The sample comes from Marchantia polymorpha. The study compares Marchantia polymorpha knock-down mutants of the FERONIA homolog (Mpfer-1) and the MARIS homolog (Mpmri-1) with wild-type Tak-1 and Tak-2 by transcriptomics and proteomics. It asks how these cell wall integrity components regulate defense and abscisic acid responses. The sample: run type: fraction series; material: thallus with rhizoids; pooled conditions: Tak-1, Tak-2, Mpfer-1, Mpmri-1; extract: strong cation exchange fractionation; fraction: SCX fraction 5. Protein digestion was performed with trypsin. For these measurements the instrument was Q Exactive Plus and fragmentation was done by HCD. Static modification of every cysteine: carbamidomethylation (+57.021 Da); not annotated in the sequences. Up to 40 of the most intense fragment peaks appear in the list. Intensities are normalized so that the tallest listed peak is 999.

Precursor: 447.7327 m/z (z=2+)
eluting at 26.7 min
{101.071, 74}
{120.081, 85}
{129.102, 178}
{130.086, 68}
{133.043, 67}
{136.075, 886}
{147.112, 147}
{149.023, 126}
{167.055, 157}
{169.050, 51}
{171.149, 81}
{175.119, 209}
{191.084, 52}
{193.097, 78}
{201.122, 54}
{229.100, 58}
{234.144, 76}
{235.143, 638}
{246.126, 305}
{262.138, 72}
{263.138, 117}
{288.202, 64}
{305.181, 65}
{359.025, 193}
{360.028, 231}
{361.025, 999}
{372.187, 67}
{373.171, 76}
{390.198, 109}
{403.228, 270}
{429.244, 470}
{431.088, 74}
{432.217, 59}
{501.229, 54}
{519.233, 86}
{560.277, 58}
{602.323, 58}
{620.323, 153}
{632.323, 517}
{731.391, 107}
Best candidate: YVLEQDK - 0.99
Molecular formula: C40H63N9O14
Theoretical neutral mass: 893.4494 Da
Error: +1.6 ppm
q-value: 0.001
Ion assignments: 147.112 [y1]; 262.138 [y2]; 390.198 [y3]; 632.323 [y5]; 731.391 [y6]; 263.138 [b2]; 129.102 [y1-H2O]; 130.086 [y1-NH3]; 372.187 [y3-H2O]; 373.171 [y3-NH3]; 501.229 [y4-H2O]; 235.143 [a2]; 101.071 [imm Q]; 136.075 [imm Y]